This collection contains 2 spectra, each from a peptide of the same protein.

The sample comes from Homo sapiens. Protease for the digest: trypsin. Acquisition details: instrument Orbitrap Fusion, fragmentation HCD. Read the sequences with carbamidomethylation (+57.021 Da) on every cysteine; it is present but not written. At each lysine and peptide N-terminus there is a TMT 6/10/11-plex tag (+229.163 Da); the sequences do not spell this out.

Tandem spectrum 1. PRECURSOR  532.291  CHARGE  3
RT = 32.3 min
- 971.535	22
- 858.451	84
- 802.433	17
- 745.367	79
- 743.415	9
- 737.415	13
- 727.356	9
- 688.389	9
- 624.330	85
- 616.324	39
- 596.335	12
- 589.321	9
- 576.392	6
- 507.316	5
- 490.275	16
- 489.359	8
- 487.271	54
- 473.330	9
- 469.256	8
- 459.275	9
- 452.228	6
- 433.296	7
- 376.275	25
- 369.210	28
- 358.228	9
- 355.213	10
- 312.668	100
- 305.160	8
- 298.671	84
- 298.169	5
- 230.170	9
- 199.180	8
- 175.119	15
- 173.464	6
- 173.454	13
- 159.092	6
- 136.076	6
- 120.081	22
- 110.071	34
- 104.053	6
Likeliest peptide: QEHLIEFFFR - 99%
Fragment matches:
- 971.535	22 "y7"
- 858.451	84 "y6"
- 802.433	17 "?"
- 745.367	79 "y5"
- 743.415	9 "?"
- 737.415	13 "b4"
- 727.356	9 "y5-H2O"
- 688.389	9 "?"
- 624.330	85 "b3"
- 616.324	39 "y4"
- 596.335	12 "a3"
- 589.321	9 "?"
- 576.392	6 "?"
- 507.316	5 "?"
- 490.275	16 "b6++"
- 489.359	8 "?"
- 487.271	54 "b2"
- 473.330	9 "?"
- 469.256	8 "y3"
- 459.275	9 "a2"
- 452.228	6 "y3-NH3"
- 433.296	7 "?"
- 376.275	25 "?"
- 369.210	28 "b4++"
- 358.228	9 "b1"
- 355.213	10 "?"
- 312.668	100 "b3++"
- 305.160	8 "y2-NH3"
- 298.671	84 "?"
- 298.169	5 "?"
- 230.170	9 "intact tag"
- 199.180	8 "?"
- 175.119	15 "y1"
- 173.464	6 "?"
- 173.454	13 "?"
- 159.092	6 "?"
- 136.076	6 "?"
- 120.081	22 "imm(F)"
- 110.071	34 "imm(H)"
- 104.053	6 "?"

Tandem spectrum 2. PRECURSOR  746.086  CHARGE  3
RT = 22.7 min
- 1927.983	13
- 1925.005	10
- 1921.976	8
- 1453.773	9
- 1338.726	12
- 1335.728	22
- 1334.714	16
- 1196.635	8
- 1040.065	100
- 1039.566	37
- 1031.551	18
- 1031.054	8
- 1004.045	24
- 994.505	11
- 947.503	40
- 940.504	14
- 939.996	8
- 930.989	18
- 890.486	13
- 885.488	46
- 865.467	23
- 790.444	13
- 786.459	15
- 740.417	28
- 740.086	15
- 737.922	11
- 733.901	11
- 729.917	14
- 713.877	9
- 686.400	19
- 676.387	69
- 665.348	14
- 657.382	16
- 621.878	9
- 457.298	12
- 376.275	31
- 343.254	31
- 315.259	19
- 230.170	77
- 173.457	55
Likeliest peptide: INAEIDKESLCEK - 99%
Fragment matches:
- 1927.983	13 "?"
- 1925.005	10 "?"
- 1921.976	8 "?"
- 1453.773	9 "?"
- 1338.726	12 "?"
- 1335.728	22 "?"
- 1334.714	16 "?"
- 1196.635	8 "?"
- 1040.065	100 "?"
- 1039.566	37 "?"
- 1031.551	18 "?"
- 1031.054	8 "?"
- 1004.045	24 "?"
- 994.505	11 "y6"
- 947.503	40 "y12++"
- 940.504	14 "?"
- 939.996	8 "?"
- 930.989	18 "b12++"
- 890.486	13 "y11++"
- 885.488	46 "b6"
- 865.467	23 "y5"
- 790.444	13 "y9++"
- 786.459	15 "b10++"
- 740.417	28 "p-NH3+++"
- 740.086	15 "p-H2O+++"
- 737.922	11 "?"
- 733.901	11 "y8++"
- 729.917	14 "b9++"
- 713.877	9 "?"
- 686.400	19 "b8++"
- 676.387	69 "y7++"
- 665.348	14 "y3"
- 657.382	16 "b4"
- 621.878	9 "b7++"
- 457.298	12 "b2"
- 376.275	31 "y1"
- 343.254	31 "b1"
- 315.259	19 "a1"
- 230.170	77 "intact tag"
- 173.457	55 "?"

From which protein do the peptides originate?
Sperm flagellar protein 2 (SPEF2, Q9C093).